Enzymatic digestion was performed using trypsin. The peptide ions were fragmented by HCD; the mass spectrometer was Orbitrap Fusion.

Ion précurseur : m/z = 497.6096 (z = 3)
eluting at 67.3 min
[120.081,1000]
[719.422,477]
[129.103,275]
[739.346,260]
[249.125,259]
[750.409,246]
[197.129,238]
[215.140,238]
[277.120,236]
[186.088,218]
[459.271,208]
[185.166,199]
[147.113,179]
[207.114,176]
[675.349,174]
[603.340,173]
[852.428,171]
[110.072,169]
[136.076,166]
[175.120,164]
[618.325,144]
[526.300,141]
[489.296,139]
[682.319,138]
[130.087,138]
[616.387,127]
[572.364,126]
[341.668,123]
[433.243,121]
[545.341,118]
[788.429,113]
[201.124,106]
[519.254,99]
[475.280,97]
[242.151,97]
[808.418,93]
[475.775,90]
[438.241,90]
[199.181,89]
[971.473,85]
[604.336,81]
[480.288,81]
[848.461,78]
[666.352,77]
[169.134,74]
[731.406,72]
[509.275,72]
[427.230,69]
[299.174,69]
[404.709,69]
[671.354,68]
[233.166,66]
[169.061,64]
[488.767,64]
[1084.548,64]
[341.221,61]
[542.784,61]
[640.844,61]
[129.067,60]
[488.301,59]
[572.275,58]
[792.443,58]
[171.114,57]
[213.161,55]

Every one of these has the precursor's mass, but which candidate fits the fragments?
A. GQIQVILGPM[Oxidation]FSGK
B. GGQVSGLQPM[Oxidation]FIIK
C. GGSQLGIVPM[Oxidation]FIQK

A (GQIQVILGPM[Oxidation]FSGK).

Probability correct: 99%
Matched peaks: imm. F at 120.081; y1-H2O at 129.103; y1-NH3 at 130.087; y1 at 147.113; b2-NH3 at 169.061; b2 at 186.088; b3 at 299.174; IQV internal at 341.221; y6^2+ at 341.668; b4 at 427.230; y4 at 438.241; b5-NH3 at 509.275; b5 at 526.300; y6-CH4SO at 618.325; y7-CH4SO at 675.349; y6 at 682.319; y7 at 739.346; y8-CH4SO at 788.429; y8 at 852.428